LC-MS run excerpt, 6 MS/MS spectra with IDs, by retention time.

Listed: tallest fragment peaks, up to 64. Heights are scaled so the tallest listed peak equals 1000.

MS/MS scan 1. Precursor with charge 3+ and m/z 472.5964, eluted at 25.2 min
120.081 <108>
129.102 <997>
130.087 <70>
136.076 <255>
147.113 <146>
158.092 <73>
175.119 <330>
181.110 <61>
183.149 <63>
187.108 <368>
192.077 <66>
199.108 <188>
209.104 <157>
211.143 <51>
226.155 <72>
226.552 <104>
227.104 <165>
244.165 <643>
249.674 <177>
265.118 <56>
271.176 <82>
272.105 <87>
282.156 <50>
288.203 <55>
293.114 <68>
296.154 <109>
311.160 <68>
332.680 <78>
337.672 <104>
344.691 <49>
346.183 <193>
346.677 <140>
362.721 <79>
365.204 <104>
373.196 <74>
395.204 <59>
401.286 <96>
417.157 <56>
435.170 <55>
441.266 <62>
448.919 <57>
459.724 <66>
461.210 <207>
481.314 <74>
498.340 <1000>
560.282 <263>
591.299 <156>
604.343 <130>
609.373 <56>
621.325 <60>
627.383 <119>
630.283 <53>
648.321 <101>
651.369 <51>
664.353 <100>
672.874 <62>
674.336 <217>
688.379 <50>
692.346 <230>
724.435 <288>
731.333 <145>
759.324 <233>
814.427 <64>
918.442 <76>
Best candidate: AHRPETPEPLLR, probability 99%
Chemical formula: C62H102N20O18; Monoisotopic mass: 1414.7681 Da; Species: Fervidobacterium pennivorans; Observed mass: 1414.767 Da
Peak annotations:
158.092 y1-NH3
175.119 y1
181.110 a2
183.149 int(PL-CO)
199.108 int(TP)
209.104 b2
211.143 int(PL)
227.104 int(PE)
249.674 y4++
271.176 y2-NH3
288.203 y2
296.154 b5++
337.672 b6-H2O++
346.677 b6++
362.721 y6++
365.204 b3
395.204 b7++
401.286 y3
448.919 y11+++
459.724 b8++
481.314 y4-NH3
498.340 y4
591.299 b5
604.343 y10++
609.373 y5-H2O
627.383 y5
664.353 y11-NH3++
672.874 y11++
674.336 b6-H2O
692.346 b6
724.435 y6
918.442 b8

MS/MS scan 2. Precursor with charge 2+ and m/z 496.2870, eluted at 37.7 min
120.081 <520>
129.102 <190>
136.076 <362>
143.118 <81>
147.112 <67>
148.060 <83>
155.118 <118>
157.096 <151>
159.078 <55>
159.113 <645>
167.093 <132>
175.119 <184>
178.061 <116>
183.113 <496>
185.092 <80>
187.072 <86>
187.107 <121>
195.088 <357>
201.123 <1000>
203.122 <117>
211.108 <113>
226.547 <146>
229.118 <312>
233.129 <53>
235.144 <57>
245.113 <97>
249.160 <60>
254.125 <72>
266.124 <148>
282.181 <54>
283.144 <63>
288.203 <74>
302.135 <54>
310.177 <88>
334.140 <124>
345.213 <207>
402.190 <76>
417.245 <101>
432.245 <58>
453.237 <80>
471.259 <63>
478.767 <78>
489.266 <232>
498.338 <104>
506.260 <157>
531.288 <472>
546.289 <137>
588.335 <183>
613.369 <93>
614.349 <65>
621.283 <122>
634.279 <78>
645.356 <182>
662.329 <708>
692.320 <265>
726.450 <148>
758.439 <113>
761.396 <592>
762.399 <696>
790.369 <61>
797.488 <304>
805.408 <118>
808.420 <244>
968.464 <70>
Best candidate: GHAIDIIPR, probability 90%
Chemical formula: C44H74N14O12; Monoisotopic mass: 990.5611 Da; Species: Fervidobacterium pennivorans; Observed mass: 990.559 Da
Peak annotations:
167.093 a2
175.119 y1
195.088 b2
266.124 b3
498.338 y4
613.369 y5
726.450 y6
797.488 y7
Probably co-isolated: SVDAFYIADGHHR (3+, m/z 496.57): b2 187.107, b3 302.135, y4 506.260, y5 621.283, y6 692.320, y7 805.408, y8 968.464

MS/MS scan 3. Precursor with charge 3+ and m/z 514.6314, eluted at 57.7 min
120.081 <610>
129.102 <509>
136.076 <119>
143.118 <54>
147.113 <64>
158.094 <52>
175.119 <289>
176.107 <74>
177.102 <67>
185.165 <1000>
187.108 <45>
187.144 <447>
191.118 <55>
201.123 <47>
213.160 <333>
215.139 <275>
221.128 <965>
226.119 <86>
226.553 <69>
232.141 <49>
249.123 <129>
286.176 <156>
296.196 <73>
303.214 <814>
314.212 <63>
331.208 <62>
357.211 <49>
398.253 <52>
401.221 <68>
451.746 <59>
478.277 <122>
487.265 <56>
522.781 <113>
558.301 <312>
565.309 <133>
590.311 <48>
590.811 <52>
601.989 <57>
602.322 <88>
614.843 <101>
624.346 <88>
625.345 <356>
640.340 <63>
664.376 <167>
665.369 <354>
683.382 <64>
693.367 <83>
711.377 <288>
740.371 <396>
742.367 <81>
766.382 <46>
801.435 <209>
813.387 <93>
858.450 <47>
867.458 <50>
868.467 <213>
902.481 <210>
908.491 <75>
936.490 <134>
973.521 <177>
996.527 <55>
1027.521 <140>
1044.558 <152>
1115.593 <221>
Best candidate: LVTLAAATHVFDKR, probability 99%
Chemical formula: C70H116N20O19; Monoisotopic mass: 1540.8726 Da; Species: Fervidobacterium pennivorans; Observed mass: 1540.872 Da
Peak annotations:
120.081 immonium F
158.094 y1-NH3
175.119 y1
185.165 a2
187.144 int(TL-CO)
201.123 int(VT)
213.160 b2
215.139 int(TL)
286.176 int(TLA)
296.196 b3-H2O
303.214 y2
357.211 int(TLAA)
401.221 y6++
451.746 y7++
487.265 y8++
522.781 y9++
558.301 y10++
565.309 y4
614.843 y11++
664.376 y5
665.369 y12++
801.435 y6
902.481 y7
973.521 y8
1044.558 y9
1115.593 y10

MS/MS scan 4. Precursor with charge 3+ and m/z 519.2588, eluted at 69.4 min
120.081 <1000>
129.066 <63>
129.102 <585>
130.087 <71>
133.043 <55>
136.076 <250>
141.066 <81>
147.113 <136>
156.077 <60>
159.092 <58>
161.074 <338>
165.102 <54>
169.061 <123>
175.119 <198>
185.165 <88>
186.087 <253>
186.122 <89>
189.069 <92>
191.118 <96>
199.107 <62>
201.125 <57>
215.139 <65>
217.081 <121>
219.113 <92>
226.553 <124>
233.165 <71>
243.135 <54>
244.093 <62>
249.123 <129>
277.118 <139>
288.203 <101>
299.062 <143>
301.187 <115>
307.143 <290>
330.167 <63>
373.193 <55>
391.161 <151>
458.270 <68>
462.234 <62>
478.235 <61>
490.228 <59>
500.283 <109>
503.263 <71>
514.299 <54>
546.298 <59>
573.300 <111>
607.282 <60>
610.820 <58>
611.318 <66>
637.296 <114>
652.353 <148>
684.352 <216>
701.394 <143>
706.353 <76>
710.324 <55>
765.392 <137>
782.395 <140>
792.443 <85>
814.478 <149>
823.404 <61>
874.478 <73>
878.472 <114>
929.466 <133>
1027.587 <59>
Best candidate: GMFENVLKDSIM[Oxidation]R, probability 99%
Chemical formula: C66H110N18O21S2; Monoisotopic mass: 1554.7534 Da; Species: Fervidobacterium pennivorans; Observed mass: 1554.755 Da
Peak annotations:
120.081 immonium F
161.074 a2
175.119 y1
189.069 b2
391.161 int(FEN)
458.270 y4-CH4SO
490.228 int(FENV)
514.299 y9-CH4SO++
546.298 y9++
573.300 y5-CH4SO
610.820 y10++
611.318 y10++ iso1
637.296 y5
652.353 y11-CH4SO++
684.352 y11++
701.394 y6-CH4SO
765.392 y6
814.478 y7-CH4SO
878.472 y7
1027.587 y9-CH4SO

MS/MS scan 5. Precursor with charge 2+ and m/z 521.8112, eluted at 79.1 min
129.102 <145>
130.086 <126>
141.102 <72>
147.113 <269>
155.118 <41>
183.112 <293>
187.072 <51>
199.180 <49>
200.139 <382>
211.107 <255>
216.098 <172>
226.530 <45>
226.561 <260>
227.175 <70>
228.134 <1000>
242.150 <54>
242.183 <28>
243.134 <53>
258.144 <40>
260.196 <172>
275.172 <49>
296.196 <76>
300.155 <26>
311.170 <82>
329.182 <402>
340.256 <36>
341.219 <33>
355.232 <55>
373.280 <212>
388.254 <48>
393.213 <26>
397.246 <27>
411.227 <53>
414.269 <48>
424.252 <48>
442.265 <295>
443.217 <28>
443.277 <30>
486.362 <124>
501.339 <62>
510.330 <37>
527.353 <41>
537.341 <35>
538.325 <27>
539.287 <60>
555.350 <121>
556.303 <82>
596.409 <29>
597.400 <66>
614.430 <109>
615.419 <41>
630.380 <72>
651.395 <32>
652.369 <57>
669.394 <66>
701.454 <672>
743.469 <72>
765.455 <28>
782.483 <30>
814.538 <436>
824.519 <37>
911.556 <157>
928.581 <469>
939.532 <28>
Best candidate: EGILEILQK, probability 90%
Chemical formula: C47H83N11O15; Monoisotopic mass: 1041.6070 Da; Species: Fervidobacterium pennivorans; Observed mass: 1041.608 Da
Peak annotations:
129.102 y1-H2O
130.086 y1-NH3
147.113 y1
187.072 b2
258.144 y2-NH3
275.172 y2
300.155 b3
388.254 y3
501.339 y4
630.380 y5
743.469 y6
Probably co-isolated: INISQILLK (2+, m/z 521.34): b2 228.134, y2 260.196, b3 341.219, y3 373.280, y4 486.362, b6 669.394, y6 701.454, y7 814.538, y8 928.581

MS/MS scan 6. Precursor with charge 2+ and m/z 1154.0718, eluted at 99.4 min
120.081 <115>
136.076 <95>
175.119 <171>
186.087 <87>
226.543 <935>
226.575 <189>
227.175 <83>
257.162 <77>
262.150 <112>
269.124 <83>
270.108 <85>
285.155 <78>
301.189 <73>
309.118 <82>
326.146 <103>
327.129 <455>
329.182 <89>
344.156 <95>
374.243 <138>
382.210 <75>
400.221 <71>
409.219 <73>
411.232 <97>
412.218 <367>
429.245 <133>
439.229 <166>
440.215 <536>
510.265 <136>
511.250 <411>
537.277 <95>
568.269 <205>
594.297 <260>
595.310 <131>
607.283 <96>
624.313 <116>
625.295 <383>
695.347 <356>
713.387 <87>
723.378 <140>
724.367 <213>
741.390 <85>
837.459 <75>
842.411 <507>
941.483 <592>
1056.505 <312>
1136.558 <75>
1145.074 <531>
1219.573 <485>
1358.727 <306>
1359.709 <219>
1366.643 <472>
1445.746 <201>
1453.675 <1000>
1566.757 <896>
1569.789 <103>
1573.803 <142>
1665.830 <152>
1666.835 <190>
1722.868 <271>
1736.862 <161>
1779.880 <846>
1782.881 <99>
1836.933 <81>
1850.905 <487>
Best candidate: QGTGLAGGVLSFYDVFTGGAFSR, probability 99%
Chemical formula: C105H155N27O32; Monoisotopic mass: 2306.1331 Da; Species: Fervidobacterium pennivorans; Observed mass: 2306.129 Da
Peak annotations:
120.081 immonium F
136.076 immonium Y
175.119 y1
186.087 b2
262.150 y2
269.124 b3-H2O
270.108 b3-NH3
285.155 int(AGGV)
326.146 b4-H2O
327.129 b4-NH3
329.182 int(GTGL)
344.156 b4
409.219 y3
439.229 b5-H2O
440.215 b5-NH3
510.265 b6-H2O
511.250 b6-NH3
537.277 y5
568.269 b7-NH3
594.297 y6
624.313 b8-H2O
625.295 b8-NH3
695.347 y7
723.378 b9-H2O
724.367 b9-NH3
741.390 b9
842.411 y8
941.483 y9
1056.505 y10
1145.074 precursor-H2O++
1219.573 y11
1453.675 y13
1566.757 y14
1665.830 y15
1666.835 y15 iso1
1779.880 y17
1850.905 y18
Probably co-isolated: LLFVVYQSPVGAIWVNEAFR (2+, m/z 1154.63): b2 227.175, b3 374.243, y12 1358.727, y13 1445.746, y14 1573.803, y15 1736.862

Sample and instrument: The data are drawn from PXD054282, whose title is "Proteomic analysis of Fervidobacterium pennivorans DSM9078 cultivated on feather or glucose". The material is from Fervidobacterium pennivorans DSM 9078. Sample conditions: strain: DSM 9078; genome: CP003260. Proteins were cut into peptides with trypsin. Measured on Orbitrap Exploris 480.